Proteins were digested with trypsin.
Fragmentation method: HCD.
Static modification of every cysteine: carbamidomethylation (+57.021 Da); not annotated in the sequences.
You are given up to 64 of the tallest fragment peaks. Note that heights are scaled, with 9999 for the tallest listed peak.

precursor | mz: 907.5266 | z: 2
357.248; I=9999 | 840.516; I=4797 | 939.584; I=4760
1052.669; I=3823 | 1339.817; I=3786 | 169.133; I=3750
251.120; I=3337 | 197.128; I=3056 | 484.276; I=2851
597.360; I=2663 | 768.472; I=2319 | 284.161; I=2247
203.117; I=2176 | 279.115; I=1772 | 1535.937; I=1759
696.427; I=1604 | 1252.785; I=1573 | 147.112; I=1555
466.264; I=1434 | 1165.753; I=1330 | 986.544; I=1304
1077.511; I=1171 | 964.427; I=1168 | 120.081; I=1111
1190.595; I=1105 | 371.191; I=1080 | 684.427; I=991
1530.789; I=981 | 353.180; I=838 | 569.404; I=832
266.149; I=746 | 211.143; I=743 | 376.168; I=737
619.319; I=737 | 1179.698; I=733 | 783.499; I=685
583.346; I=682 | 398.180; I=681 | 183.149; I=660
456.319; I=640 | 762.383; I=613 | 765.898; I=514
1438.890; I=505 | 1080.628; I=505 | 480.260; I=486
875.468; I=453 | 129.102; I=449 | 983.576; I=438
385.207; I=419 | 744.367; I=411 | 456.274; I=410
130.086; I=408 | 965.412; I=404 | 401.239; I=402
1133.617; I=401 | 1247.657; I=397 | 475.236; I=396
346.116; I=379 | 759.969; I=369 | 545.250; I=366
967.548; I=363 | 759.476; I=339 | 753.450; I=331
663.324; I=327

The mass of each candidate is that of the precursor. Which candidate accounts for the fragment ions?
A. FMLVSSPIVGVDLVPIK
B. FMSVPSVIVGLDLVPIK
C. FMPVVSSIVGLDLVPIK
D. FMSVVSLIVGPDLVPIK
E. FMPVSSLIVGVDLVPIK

It is E, FMPVSSLIVGVDLVPIK. Ion matches (b and y): 14 for A, 10 for B, 12 for C, 8 for D and 20 for E.

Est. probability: 99%
Peak labels: 120.081 (imm. F), 129.102 (y1-H2O), 130.086 (y1-NH3), 147.112 (y1), 169.133 (internal-PV-CO), 183.149 (internal-PI-CO), 197.128 (internal-PV), 211.143 (internal-PI), 251.120 (a2), 266.149 (internal-PVS-H2O), 279.115 (b2), 284.161 (internal-PVS), 357.248 (y3), 371.191 (internal-PVSS), 376.168 (b3), 385.207 (internal-GVDL), 401.239 (internal-SSLI), 456.319 (y4), 475.236 (b4), 484.276 (internal-PVSSL), 569.404 (y5), 597.360 (internal-PVSSLI), 684.427 (y6), 744.367 (b7-H2O), 762.383 (b7), 768.472 (y15++), 783.499 (y7), 840.516 (y8), 875.468 (b8), 939.584 (y9), 1052.669 (y10), 1165.753 (y11), 1252.785 (y12), 1339.817 (y13), 1438.890 (y14), 1535.937 (y15)